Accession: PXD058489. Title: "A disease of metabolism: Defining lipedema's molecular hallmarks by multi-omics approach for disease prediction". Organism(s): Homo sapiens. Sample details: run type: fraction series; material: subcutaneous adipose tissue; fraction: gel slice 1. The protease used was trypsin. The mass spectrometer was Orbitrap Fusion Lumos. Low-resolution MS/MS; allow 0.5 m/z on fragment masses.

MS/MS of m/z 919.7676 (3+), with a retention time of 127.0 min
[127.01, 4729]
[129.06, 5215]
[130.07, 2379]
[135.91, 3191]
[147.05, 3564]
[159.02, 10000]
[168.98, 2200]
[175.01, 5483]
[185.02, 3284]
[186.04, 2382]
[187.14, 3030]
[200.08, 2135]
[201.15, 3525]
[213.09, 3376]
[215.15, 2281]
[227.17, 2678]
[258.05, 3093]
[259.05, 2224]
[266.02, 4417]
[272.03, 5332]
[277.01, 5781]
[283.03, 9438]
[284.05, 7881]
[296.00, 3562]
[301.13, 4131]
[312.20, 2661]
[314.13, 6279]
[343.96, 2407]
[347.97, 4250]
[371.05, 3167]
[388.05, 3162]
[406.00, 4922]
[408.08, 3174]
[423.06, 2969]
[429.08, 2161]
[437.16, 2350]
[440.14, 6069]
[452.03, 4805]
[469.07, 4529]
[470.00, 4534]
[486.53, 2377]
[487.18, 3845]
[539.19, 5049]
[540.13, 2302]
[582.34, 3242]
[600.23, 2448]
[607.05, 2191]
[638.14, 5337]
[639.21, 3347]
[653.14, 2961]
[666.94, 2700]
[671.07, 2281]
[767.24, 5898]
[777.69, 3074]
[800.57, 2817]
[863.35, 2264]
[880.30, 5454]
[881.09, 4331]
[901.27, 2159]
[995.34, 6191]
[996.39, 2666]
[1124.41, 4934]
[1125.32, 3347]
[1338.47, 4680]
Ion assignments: no assignments
Possible sequences: unknown
Precursor neutral mass: 2756.281 Da